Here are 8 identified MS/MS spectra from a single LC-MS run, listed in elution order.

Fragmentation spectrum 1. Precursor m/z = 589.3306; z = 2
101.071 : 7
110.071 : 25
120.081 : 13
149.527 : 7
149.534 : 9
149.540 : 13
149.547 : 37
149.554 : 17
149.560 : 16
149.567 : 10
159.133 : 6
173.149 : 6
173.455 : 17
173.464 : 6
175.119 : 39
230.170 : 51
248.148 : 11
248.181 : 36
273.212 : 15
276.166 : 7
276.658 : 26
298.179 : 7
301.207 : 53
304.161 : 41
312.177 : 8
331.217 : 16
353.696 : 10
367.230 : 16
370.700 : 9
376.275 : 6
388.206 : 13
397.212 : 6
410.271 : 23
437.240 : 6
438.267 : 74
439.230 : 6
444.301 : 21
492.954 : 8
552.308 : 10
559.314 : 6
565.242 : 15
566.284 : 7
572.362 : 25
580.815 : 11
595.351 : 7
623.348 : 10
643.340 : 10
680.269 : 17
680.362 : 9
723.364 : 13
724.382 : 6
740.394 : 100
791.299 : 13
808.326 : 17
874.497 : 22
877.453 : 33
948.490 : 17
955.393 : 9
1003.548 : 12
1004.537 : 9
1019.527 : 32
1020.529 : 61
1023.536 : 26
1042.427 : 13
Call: [TMT6plex]-AHPPLEER [95%]
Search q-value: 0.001
Marked peaks:
110.071  immonium H
175.119  y1
230.170  tag ion
273.212  a1
301.207  b1
304.161  y2
370.700  y6^2
410.271  a2
437.240  int PPLE
438.267  b2
439.230  y7^2
566.284  int PPLEE
580.815  precursor-17^2
643.340  y5
723.364  y6-17
740.394  y6
874.497  b6
877.453  y7
1003.548  b7

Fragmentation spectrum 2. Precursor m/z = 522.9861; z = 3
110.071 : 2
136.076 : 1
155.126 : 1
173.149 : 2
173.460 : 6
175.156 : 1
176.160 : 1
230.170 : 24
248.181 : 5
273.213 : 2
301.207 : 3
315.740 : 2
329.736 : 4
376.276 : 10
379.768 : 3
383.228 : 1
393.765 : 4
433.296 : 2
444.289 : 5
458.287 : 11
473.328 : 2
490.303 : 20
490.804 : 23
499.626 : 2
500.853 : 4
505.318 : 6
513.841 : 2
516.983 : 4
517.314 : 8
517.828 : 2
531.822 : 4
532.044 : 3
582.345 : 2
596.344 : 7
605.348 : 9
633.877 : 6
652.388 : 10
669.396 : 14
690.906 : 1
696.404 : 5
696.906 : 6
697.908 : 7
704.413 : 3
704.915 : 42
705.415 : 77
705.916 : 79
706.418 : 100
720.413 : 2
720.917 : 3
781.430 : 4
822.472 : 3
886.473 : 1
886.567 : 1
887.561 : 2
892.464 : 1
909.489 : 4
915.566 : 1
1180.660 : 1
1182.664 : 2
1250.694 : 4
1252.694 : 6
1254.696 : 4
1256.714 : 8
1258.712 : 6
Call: [TMT6plex]-AK[TMT6plex]QEFEK[TMT6plex] [99%]
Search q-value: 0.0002
Marked peaks:
230.170  tag ion
273.213  a1
301.207  b1
329.736  b2^2
376.276  y1
393.765  b3^2
458.287  b4^2
505.318  y2
516.983  precursor-18^3
517.314  precursor-17^3
531.822  b5^2
596.344  b6^2
633.877  y6^2
652.388  y3
781.430  y4
892.464  y5-17
909.489  y5
915.566  b4

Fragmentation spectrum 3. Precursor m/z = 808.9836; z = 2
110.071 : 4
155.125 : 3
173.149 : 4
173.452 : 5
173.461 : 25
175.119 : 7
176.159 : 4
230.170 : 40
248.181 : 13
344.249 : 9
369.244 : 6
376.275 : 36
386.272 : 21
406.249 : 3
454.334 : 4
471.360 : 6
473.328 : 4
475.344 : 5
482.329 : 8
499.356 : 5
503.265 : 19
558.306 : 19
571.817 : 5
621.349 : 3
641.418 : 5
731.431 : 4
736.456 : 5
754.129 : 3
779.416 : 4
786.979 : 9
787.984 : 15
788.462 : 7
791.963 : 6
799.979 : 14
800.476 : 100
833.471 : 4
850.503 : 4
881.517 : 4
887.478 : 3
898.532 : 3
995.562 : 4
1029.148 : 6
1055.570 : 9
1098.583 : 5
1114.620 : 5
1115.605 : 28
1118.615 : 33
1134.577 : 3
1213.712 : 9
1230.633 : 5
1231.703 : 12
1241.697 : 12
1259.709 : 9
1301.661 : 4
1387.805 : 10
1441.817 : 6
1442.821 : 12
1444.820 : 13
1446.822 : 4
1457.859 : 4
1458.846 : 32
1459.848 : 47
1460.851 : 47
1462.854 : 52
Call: [TMT6plex]-RIPGNNNFVK[TMT6plex] [99%]
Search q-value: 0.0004
Marked peaks:
230.170  tag ion
376.275  y1
386.272  b1
471.360  a2
475.344  y2
482.329  b2-17
499.356  b2
571.817  b8^2
621.349  b9^2
736.456  y4
799.979  precursor-18^2
800.476  precursor-17^2
833.471  y5-17
850.503  y5
881.517  b6
995.562  b7
1118.615  y8
1231.703  y9
1241.697  b9

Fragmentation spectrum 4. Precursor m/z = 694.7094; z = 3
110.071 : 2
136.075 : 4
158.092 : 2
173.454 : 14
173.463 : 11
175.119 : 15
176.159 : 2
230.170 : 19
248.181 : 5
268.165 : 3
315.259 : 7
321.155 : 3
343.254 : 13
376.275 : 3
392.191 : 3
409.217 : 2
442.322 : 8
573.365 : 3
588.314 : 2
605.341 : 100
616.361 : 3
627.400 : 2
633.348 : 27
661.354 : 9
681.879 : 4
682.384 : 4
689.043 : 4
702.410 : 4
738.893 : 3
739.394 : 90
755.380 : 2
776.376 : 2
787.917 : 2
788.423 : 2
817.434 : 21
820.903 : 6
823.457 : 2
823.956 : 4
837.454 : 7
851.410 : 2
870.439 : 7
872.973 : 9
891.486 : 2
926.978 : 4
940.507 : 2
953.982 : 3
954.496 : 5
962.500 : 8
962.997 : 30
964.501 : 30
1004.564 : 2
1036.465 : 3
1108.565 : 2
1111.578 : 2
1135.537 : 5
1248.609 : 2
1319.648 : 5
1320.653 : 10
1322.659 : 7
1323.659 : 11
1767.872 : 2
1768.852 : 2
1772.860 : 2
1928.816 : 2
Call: [TMT6plex]-LVMEDGK[TMT6plex]MDPVAYR [99%]
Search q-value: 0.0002
Marked peaks:
136.075  immonium Y
158.092  y1-17
175.119  y1
230.170  tag ion
268.165  int PVA
315.259  a1
321.155  y2-17
343.254  b1
392.191  y3-17
409.217  y3
442.322  b2
573.365  b3
588.314  y5-17
605.341  y5
616.361  b7^2
633.348  y9^2
661.354  int DGK[TMT6plex]M
681.879  b8^2
682.384  b8^2 iso1
702.410  b4
739.394  b9^2
755.380  y11^2
787.917  b10^2
788.423  b10^2 iso1
817.434  b5
820.903  y12^2
837.454  b11^2
851.410  y7
870.439  y13^2
872.973  b12^2
954.496  b13^2

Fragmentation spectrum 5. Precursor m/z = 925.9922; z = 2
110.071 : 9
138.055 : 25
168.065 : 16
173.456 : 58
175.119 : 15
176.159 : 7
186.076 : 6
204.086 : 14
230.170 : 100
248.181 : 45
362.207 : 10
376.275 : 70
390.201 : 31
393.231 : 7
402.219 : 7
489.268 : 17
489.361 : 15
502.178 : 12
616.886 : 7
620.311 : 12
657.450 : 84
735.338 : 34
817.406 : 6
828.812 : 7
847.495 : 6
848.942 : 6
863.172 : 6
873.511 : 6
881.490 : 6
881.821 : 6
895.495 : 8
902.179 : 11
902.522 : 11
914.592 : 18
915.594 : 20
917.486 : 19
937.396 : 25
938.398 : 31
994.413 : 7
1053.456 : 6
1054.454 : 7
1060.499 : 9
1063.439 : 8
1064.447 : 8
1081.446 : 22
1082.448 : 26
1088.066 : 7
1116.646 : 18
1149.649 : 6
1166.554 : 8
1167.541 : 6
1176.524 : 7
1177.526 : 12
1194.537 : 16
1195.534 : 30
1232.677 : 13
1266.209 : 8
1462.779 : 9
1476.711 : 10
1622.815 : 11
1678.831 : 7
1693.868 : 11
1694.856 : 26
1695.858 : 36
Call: [TMT6plex]-C[Carbamidomethyl]VMDSDGSIPALK[TMT6plex] [99%]
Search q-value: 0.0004
Marked peaks:
230.170  tag ion
362.207  a1
376.275  y1
390.201  b1
489.268  b2
489.361  y2
620.311  b3
657.450  y4
735.338  b4
914.592  y7
915.594  y7 iso1
917.486  precursor-17^2
937.396  b6
994.413  b7
1053.456  a8
1054.454  a8 iso1
1063.439  b8-18
1064.447  b8-18 iso1
1081.446  b8
1082.448  b8 iso1
1116.646  y9
1176.524  b9-18
1194.537  b9

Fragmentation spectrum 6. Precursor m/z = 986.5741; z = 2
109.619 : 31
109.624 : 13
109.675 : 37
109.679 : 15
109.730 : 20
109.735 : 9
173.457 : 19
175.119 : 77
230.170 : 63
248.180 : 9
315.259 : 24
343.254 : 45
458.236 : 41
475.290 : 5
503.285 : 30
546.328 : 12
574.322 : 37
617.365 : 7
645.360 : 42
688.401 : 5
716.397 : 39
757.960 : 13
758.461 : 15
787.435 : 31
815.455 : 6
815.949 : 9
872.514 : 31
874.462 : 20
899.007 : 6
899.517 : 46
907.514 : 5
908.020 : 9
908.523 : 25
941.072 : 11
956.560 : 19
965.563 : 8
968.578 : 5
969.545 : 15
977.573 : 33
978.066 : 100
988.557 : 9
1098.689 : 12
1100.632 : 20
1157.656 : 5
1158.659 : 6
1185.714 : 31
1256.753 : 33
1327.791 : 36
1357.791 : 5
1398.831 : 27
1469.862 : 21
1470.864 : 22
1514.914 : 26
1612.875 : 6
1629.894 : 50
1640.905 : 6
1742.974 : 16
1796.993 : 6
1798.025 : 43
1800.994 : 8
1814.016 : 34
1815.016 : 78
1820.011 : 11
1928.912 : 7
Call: [TMT6plex]-LC[Carbamidomethyl]AAAASILGK[TMT6plex]PADR [99%]
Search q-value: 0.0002
Marked peaks:
175.119  y1
230.170  tag ion
315.259  a1
343.254  b1
458.236  y4
475.290  a2
503.285  b2
546.328  a3
574.322  b3
617.365  a4
645.360  b4
688.401  a5
716.397  b5
757.960  b11^2
758.461  b11^2 iso1
787.435  b6
815.455  y14^2
872.514  y6
874.462  b7
899.517  b14^2
968.578  y7-17
969.545  b8-18
977.573  precursor-18^2
978.066  precursor-17^2
1098.689  y8
1100.632  b9
1157.656  b10
1158.659  b10 iso1
1185.714  y9
1256.753  y10
1327.791  y11
1398.831  y12
1469.862  y13
1470.864  y13 iso1
1514.914  b11
1612.875  y14-17
1629.894  y14
1798.025  b14

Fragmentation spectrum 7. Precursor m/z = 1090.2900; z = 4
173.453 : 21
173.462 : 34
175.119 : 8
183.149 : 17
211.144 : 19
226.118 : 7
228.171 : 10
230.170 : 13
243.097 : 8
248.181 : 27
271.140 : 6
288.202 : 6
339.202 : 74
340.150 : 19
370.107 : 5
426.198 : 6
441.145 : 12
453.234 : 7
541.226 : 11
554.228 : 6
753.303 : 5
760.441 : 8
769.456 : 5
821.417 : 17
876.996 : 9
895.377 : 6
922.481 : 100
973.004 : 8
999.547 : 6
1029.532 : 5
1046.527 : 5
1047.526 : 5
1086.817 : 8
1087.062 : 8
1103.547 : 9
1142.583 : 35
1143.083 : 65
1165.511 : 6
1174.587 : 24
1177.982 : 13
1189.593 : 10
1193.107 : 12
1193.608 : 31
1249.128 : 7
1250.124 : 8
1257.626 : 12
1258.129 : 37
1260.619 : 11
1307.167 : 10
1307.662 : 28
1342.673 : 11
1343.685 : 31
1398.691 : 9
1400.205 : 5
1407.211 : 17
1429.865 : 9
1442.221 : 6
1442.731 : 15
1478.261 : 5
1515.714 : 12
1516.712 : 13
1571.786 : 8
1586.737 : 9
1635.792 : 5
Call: [Acetyl]-AEPLQPDPGAAEDAAAQAVETPGWK[TMT6plex]APEDAGPQPGSYEIR [90%]
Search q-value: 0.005
Marked peaks:
175.119  y1
226.118  int PGA
230.170  tag ion
243.097  b2
271.140  int AAQ
288.202  y2
339.202  int PLQ
340.150  b3
426.198  int PGAAE
453.234  b4
541.226  int PGAAED
769.456  int PGWK[TMT6plex]A
821.417  y7
1046.527  y9
1047.526  y28^3
1103.547  y10
1142.583  y19^2
1143.083  y19^2 iso1
1174.587  y11
1193.107  y20^2
1193.608  y20^2 iso1
1249.128  y21-17^2
1257.626  y21^2
1307.167  y22^2
1307.662  y22^2 iso1
1342.673  y23^2
1442.221  y25^2
1442.731  y25^2 iso1
1515.714  y14
1516.712  y14 iso1
1586.737  y15

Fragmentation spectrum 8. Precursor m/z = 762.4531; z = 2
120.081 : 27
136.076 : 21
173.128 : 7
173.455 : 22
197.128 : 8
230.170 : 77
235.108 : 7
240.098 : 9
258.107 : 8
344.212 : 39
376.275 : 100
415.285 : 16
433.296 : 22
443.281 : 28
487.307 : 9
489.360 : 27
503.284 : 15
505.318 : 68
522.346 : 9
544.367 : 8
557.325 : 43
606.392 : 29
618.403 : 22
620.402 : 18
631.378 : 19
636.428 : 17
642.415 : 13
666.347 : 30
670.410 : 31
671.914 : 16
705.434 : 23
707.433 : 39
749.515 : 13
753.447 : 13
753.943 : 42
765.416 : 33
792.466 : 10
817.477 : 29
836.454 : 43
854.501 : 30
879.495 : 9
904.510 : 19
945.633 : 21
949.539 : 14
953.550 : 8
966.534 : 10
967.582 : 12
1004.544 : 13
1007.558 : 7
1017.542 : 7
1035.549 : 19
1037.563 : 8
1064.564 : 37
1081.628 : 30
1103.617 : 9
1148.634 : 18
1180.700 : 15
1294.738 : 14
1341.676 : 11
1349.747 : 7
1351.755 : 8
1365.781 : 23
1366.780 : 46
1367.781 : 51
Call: [TMT6plex]-NVNLFSMIK[TMT6plex] [99%]
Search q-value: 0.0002
Marked peaks:
120.081  immonium F
230.170  tag ion
235.108  int FS
344.212  b1
376.275  y1
415.285  a2
443.281  b2
489.360  y2
557.325  b3
620.402  y3
642.415  a4
670.410  b4
707.433  y4
753.447  precursor-18^2
753.943  precursor-17^2
817.477  b5
854.501  y5
904.510  b6
967.582  y6
1007.558  a7
1017.542  b7-18
1035.549  b7
1081.628  y7
1148.634  b8
1180.700  y8

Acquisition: Sample origin: Homo sapiens. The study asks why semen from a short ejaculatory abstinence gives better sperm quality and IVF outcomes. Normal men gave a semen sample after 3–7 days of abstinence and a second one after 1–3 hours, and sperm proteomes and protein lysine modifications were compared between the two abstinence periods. Experimental condition: material: sperm from semen; clinical group: normal. Digestion protease: trypsin. MS/MS on Orbitrap Fusion, fragmentation by HCD.